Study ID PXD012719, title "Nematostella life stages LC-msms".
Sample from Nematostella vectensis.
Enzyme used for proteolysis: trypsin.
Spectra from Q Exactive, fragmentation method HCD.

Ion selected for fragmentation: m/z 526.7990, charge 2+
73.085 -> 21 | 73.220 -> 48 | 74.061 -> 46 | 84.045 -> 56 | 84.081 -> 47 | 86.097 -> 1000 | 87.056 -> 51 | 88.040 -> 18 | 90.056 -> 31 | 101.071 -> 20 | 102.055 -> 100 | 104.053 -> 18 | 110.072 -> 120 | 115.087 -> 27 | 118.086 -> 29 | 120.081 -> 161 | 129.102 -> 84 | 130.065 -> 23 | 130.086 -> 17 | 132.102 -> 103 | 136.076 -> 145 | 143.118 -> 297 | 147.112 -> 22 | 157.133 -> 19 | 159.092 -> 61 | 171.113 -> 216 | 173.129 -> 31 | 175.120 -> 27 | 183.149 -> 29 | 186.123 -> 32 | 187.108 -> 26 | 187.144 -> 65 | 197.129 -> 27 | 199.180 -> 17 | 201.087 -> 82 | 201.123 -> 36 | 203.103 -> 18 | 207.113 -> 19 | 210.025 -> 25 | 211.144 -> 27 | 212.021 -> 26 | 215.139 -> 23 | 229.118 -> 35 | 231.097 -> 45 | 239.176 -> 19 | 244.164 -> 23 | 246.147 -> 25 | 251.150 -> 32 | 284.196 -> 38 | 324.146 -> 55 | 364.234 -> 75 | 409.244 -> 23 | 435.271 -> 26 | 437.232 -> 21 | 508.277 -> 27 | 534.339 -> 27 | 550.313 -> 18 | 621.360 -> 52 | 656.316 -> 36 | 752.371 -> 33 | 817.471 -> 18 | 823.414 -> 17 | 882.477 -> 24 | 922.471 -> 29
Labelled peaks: y1 +L 132.102 | y2 +N 246.147 | y5 +HWS 656.316 | y7 +LI 882.477 | b2 +VA 171.113 | b3 +L 284.196 | b5 +IH 534.339 | y2-NH3 229.118 | y6-NH3 752.371 | a2 143.118 | internal-IH 251.150 | internal-HW 324.146 | internal-LIH 364.234 | internal-ALIH 435.271 | internal-IHW 437.232 | internal-LIHW 550.313 | Imm-L/I 86.097 | Imm-N 87.056 | Imm-H 110.072 | Imm-W 159.092
Top candidate: VALIHWSNL
Match probability: 0.98
Modified residues: none; Cleavages seen: 6 of 8; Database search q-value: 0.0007; Neutral mass: 1051.583 Da; Cleavage: one end was not made by the enzyme; Residues the ladder does not order: V1-A2, W6-S7